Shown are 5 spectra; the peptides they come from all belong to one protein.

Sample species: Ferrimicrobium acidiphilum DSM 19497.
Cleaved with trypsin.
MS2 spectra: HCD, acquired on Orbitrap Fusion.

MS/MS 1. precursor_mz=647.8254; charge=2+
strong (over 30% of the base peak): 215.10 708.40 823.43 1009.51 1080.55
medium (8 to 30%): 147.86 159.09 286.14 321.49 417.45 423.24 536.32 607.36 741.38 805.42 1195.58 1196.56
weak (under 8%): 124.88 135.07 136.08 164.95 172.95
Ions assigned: [(159.09, "immonium W"), (215.10, "b2"), (286.14, "b3"), (423.24, "y3"), (536.32, "y4"), (607.36, "y5"), (708.40, "y6"), (805.42, "y7-H2O"), (823.43, "y7"), (1009.51, "y8"), (1080.55, "y9"), (1195.58, "y10")]
First choice: VN(deam)AWDTALTFR
Estimated confidence: 0.99

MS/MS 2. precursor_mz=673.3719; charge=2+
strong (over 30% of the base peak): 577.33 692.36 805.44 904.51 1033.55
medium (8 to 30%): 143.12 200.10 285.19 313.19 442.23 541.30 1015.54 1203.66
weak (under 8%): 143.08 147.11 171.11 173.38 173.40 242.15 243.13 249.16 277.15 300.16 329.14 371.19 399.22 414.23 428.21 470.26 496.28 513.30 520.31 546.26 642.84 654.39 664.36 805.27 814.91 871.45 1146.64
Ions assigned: [(143.08, "b2"), (143.12, "int GI-CO"), (147.11, "y1"), (171.11, "int GI"), (200.10, "b3"), (242.15, "int AGI"), (243.13, "int IQ(deam)"), (249.16, "int YL-CO"), (277.15, "int YL"), (285.19, "a4"), (300.16, "int GIQ(deam)"), (313.19, "b4"), (371.19, "int AGIQ(deam)"), (399.22, "int GIQ(deam)V"), (414.23, "a5"), (442.23, "b5"), (513.30, "a6"), (520.31, "y4"), (541.30, "b6"), (577.33, "y5"), (654.39, "b7"), (664.36, "precursor-H2O 2+"), (692.36, "y6"), (805.44, "y7"), (904.51, "y8"), (1015.54, "y9-H2O"), (1033.55, "y9"), (1146.64, "y10"), (1203.66, "y11")]
First choice: AAGIQ(deam)VIDGPYLK
Estimated confidence: 0.99

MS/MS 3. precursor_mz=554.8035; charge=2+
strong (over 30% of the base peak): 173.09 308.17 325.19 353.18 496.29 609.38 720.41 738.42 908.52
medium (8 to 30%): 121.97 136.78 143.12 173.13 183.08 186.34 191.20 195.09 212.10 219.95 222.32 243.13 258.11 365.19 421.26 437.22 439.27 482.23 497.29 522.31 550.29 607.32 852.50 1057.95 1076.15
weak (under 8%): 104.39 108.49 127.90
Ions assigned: [(173.09, "a2"), (183.08, "b2-H2O"), (195.09, "int GH"), (243.13, "int LE"), (258.11, "b3"), (308.17, "int LGH"), (353.18, "b4-H2O"), (365.19, "int GHIG"), (421.26, "y4-H2O"), (437.22, "int ELGH"), (439.27, "y4"), (482.23, "b5-H2O"), (496.29, "y5"), (609.38, "y6"), (720.41, "y7-H2O"), (738.42, "y7"), (908.52, "y9")]
First choice: EAGLELGHIGL
Estimated confidence: 0.99

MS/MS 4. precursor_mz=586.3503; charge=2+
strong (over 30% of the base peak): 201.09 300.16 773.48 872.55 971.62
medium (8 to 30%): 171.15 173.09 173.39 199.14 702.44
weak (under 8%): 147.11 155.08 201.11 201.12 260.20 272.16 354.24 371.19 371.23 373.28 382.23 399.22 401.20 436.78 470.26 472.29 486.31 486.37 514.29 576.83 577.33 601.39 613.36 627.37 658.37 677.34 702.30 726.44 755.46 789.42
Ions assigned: [(147.11, "y1"), (171.15, "int VV-CO"), (173.09, "a2"), (199.14, "int VV"), (201.09, "b2"), (260.20, "y2"), (272.16, "a3"), (300.16, "b3"), (371.23, "a4"), (373.28, "y3"), (399.22, "b4"), (401.20, "int ATDL"), (436.78, "y8 2+"), (470.26, "b5"), (486.31, "y9 2+"), (601.39, "y5"), (702.44, "y6"), (755.46, "y7-H2O"), (773.48, "y7"), (872.55, "y8"), (971.62, "y9")]
First choice: AEVVATDLLLK
Estimated confidence: 0.99

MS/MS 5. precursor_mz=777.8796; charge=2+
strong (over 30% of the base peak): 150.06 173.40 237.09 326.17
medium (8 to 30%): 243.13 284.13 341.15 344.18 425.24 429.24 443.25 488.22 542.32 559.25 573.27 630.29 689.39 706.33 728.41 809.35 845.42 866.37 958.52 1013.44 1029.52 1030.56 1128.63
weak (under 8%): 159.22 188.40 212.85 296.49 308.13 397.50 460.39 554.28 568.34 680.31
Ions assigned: [(150.06, "y1"), (237.09, "y2"), (243.13, "b2"), (284.13, "int PAD"), (308.13, "y3"), (326.17, "b3-H2O"), (341.15, "int GPAD"), (344.18, "b3"), (425.24, "b4-H2O"), (429.24, "int ETVV"), (443.25, "b4"), (542.32, "b5"), (573.27, "int PADFAA"), (689.39, "b6"), (728.41, "b7-H2O"), (809.35, "y8"), (866.37, "y9"), (1013.44, "y10"), (1029.52, "b10")]
First choice: IETVVFGPADFAASM
Estimated confidence: 0.99

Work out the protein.
Malyl-CoA lyase (mcl1, A0A0D8FWP4).

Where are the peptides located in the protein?
VNAWDTALTFR (73-83), AEVVATDLLLK (108-118), EAGLELGHIGL (123-133), IETVVFGPADFAASM (156-170), AAGIQVIDGPYLK (202-214).

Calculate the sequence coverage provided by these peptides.
61 of 313 residues, which is 19%.